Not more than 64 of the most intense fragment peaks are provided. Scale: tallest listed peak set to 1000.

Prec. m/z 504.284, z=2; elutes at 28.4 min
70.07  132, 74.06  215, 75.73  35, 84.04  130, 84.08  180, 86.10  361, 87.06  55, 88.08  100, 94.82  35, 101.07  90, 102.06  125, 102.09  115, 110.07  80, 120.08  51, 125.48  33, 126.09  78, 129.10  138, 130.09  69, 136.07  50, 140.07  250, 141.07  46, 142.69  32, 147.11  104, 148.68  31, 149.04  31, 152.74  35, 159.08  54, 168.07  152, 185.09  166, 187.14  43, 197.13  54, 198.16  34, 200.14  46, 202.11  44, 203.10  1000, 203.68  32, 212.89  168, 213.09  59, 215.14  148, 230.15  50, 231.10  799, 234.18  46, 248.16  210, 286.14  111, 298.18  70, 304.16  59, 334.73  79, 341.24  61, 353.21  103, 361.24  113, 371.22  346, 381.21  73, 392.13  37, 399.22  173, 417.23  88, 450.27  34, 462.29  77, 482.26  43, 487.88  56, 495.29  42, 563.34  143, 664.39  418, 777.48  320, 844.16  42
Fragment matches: 147.11 y1, 248.16 y2, 361.24 y3, 462.29 y4, 563.34 y5, 664.39 y6, 777.48 y7, 231.10 b2, 129.10 y1-H2O, 130.09 y1-NH3, 230.15 y2-H2O, 213.09 b2-H2O, 74.06 a1, 203.10 a2, 187.14 internal IT-CO, 197.13 internal IT-H2O, 215.14 internal IT, 417.23 internal ITTT, 84.04 Imm-E-H2O, 84.08 Imm-K-NH3, 86.10 Imm-L/I, 102.06 Imm-E
Best match: TEITTTITK (prob. 99%)
Modifications: none
Theoretical neutral mass: 1006.5546 Da
Bonds covered: 7 of 8
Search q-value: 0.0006
Organism: Bos taurus
Neutral mass: 1006.553 Da
Termini: one end was not made by the enzyme

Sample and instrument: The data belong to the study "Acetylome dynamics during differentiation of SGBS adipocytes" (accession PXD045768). The sample originates from Homo sapiens. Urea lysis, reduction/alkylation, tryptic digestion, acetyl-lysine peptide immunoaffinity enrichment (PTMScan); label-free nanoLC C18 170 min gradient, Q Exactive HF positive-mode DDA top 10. Recorded for this sample: strain: SGBS; material: differentiating adipocytes (cells); treatment: adipogenic differentiation; extract: acetyl-lysine immunoaffinity enriched peptides. The protein sample was treated with trypsin for digestion. Tandem mass spectra were obtained on Q Exactive HF.